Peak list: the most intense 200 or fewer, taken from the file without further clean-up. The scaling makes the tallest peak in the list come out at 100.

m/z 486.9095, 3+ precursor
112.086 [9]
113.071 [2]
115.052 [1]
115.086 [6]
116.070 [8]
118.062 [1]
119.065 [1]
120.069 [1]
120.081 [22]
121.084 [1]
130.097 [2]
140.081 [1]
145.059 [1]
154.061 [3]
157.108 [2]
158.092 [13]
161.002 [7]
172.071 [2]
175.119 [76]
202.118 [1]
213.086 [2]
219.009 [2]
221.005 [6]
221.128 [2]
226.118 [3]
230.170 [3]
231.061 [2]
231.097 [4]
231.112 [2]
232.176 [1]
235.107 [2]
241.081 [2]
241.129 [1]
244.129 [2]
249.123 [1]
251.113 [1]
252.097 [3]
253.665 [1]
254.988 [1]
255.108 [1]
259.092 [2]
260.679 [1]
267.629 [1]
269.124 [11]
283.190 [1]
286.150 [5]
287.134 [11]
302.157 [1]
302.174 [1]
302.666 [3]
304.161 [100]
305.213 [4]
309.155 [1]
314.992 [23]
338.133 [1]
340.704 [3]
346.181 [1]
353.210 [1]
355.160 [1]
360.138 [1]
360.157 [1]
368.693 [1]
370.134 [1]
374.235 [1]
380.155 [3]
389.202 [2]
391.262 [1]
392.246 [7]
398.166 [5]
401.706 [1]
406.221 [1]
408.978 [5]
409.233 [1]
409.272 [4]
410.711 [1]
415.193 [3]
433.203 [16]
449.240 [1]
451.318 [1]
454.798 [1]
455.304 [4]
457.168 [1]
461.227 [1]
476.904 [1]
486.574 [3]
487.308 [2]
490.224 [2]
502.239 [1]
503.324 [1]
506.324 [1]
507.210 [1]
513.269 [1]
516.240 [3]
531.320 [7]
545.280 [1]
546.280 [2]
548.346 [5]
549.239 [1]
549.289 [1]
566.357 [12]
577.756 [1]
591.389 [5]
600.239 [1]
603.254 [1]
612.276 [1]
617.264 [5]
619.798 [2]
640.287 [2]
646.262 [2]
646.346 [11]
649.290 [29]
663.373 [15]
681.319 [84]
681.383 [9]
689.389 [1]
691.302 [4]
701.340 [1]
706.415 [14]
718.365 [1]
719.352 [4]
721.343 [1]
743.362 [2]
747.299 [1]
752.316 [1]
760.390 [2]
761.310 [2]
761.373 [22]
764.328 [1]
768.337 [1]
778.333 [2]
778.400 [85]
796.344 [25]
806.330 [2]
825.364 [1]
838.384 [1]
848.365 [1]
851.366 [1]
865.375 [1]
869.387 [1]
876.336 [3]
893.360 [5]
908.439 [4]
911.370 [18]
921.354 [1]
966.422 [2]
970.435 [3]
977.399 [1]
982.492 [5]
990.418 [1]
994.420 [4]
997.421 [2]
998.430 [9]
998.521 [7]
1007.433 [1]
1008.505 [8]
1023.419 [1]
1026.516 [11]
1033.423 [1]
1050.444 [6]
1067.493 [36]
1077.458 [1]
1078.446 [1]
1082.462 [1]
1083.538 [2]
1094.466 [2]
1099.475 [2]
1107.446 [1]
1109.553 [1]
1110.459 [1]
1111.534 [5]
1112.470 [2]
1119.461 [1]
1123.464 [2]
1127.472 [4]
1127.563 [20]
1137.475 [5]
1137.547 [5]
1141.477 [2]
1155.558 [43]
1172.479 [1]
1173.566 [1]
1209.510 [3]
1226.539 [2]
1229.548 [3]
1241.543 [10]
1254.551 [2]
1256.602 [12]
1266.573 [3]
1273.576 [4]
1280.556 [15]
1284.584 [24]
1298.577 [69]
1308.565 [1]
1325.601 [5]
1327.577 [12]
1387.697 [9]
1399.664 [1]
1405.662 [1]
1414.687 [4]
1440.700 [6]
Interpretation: [+304.2071]-SRDDFTEER (firm, 99%)
Modifications: a TMTpro tag on the N-terminus
Monoisotopic mass: 1457.7071 Da
Error: -0.3 ppm
Explained intensity: 54%
Backbone bonds with an ion: 8 of 8
Protein: Succinate dehydrogenase [ubiquinone] iron-sulfur subunit, mitochondrial (Sdhb, Q9CQA3)
Taxon: Mus musculus
Observed mass: 1457.707 Da
Termini: one end was not made by the enzyme
Stretches of unproven order: none
Assigned peaks:
immonium R-NH3	112.086
immonium F	120.081
immonium F isotope	121.084
y1-H2O	157.108
y1-NH3	158.092
y1	175.119
internal-TE-H2O	213.086
internal-FT-CO	221.128
internal-DD	231.061
internal-TE	231.097
internal-FT-H2O	231.112
internal-EE-H2O	241.081
internal-FT	249.123
internal-EE	259.092
y4²⁺	267.629
y2-H2O	286.150
y2-NH3	287.134
y2	304.161
whole tag	305.213
internal-TEE	360.138
b1	392.246
y3-H2O	415.193
y3	433.203
internal-FTEE	507.210
y4-H2O	516.240
b2-NH3	531.320
b2	548.346
b3-NH3	646.346
b3	663.373
y5	681.319
b4-H2O	760.390
b4-NH3	761.373
y6-H2O	778.333
b4	778.400
y6	796.344
y7-H2O	893.360
b5-NH3	908.439
y7	911.370
a6	998.521
b6-H2O	1008.505
b6	1026.516
y8-NH3	1050.444
a7	1127.563
b7-H2O	1137.547
b7	1155.558

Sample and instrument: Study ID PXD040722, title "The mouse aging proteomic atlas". Sample organism: Mus musculus. Tissue pulverised in liquid nitrogen; whole-tissue lysate in Laemmli buffer or low-soluble fraction after SDS/water washes; S-Trap trypsin digestion, TMT16plex labelling, high-pH RP fractionation; nano-LC C18 on Orbitrap Fusion Lumos, positive DDA. Peptides were generated by digestion with trypsin. Tandem mass spectra were obtained on Orbitrap Fusion Lumos.